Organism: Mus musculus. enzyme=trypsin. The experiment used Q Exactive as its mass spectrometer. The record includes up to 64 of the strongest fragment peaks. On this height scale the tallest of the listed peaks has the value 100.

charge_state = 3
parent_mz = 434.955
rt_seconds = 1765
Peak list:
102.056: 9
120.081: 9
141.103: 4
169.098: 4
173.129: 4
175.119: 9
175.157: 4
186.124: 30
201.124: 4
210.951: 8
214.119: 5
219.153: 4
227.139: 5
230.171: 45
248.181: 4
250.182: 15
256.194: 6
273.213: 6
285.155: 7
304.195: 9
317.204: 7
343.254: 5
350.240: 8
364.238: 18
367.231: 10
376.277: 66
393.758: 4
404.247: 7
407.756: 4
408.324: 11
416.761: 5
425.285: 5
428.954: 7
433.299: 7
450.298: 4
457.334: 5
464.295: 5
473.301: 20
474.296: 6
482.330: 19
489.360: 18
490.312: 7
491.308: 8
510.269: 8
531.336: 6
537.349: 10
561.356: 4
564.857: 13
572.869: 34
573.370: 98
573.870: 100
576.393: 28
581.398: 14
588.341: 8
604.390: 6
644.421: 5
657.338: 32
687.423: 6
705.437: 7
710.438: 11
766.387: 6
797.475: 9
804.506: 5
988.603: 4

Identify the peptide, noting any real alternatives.
[+229.1629]-LRVESLK[+229.1629]
Confidence: 99%

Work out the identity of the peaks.
376.277 y1 +K[+229.1629]
489.360 y2 +L
576.393 y3 +S
705.437 y4 +E
804.506 y5 +V
343.254 b1 +[+229.1629]-L
250.182 b2++ +R
364.238 b4++ +VE
407.756 b5++ +S
464.295 b6++ +L
687.423 y4-H2O
482.330 b2-NH3
581.398 b3-NH3
710.438 b4-NH3
797.475 b5-NH3
428.954 parent-H2O+++
102.056 immonium E
230.171 whole tag